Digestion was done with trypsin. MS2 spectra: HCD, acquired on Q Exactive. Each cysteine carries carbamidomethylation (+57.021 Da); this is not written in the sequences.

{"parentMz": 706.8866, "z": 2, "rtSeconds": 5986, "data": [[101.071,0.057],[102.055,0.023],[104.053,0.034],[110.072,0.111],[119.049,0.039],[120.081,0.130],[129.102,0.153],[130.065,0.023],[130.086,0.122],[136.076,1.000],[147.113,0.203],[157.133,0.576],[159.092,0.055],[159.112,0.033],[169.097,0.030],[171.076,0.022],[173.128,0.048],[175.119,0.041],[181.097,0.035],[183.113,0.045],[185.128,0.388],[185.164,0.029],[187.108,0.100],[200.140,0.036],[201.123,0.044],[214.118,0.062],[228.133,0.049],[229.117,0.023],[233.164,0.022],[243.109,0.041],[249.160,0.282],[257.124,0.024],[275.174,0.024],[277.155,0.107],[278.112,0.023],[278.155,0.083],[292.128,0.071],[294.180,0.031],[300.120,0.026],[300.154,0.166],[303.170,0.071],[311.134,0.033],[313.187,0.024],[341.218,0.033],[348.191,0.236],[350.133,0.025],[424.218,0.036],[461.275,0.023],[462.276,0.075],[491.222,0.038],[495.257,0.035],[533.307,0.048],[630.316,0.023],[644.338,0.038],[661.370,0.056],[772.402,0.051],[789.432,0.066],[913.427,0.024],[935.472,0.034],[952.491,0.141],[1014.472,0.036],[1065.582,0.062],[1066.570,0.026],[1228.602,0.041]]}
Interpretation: AIYLYQQAIAMK (near certain)
Share of listed intensity explained: 70% | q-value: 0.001 | Observed mass: 1411.759 Da | Order not fixed by the main ion series: A1-I2, I9-A10
Peak assignments:
  101.071 imm(Q)
  104.053 imm(M)
  129.102 y1-H2O+
  130.086 y1-NH3+
  136.076 imm(Y)
  147.113 y1+
  157.133 a2+
  185.128 b2+
  249.160 int. IY-CO
  257.124 int. QQ
  277.155 int. IY
  278.155 y2+
  292.128 int. YQ
  313.187 int. QAI
  348.191 b3+
  461.275 b4+
  462.276 y4+
  491.222 int. YQQA
  533.307 y5+
  644.338 y6-NH3+
  661.370 y6+
  772.402 y7-NH3+
  789.432 y7+
  935.472 y8-NH3+
  952.491 y8+
  1065.582 y9+